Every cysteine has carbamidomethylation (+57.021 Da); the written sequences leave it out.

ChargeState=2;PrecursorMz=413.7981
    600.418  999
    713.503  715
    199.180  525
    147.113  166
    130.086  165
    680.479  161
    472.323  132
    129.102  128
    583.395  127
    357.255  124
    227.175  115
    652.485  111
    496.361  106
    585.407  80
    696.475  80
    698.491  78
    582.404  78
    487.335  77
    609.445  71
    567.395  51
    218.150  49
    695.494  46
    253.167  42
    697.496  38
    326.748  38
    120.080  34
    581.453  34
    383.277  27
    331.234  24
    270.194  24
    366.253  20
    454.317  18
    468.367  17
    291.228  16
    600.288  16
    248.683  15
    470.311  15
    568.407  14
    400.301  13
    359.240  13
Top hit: LLLRLAK (0.99)
Modified residues: none
Formula: C39H75N11O8
Theoretical neutral mass: 825.5800 Da
Share of listed intensity explained: 85%
Bonds covered: 6 of 6
Observed mass: 825.582 Da
Cleavage: one end was not made by the enzyme
Fragment matches:
* 147.113 = y1
* 218.150 = y2
* 331.234 = y3
* 487.335 = y4
* 600.418 = y5
* 713.503 = y6
* 357.255 = y6^2
* 227.175 = b2
* 496.361 = b4
* 248.683 = b4^2
* 609.445 = b5
* 680.479 = b6
* 129.102 = y1-H2O
* 130.086 = y1-NH3
* 470.311 = y4-NH3
* 583.395 = y5-NH3
* 696.475 = y6-NH3
* 199.180 = a2
* 468.367 = a4
* 581.453 = a5
* 652.485 = a6
* 270.194 = LR internal
* 383.277 = LLR internal
* 454.317 = LRLA internal

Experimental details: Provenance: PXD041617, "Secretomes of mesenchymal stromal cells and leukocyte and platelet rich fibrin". Origin (species): Homo sapiens. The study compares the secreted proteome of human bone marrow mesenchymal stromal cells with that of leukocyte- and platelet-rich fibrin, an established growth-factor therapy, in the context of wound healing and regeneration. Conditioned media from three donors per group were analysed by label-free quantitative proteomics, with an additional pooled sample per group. Recorded for this sample: material: L-PRF conditioned medium; extract: conditioned medium, 3 kDa ultrafiltration. The digestion used trypsin. Mass spectrometer LTQ Orbitrap Elite, fragmentation HCD.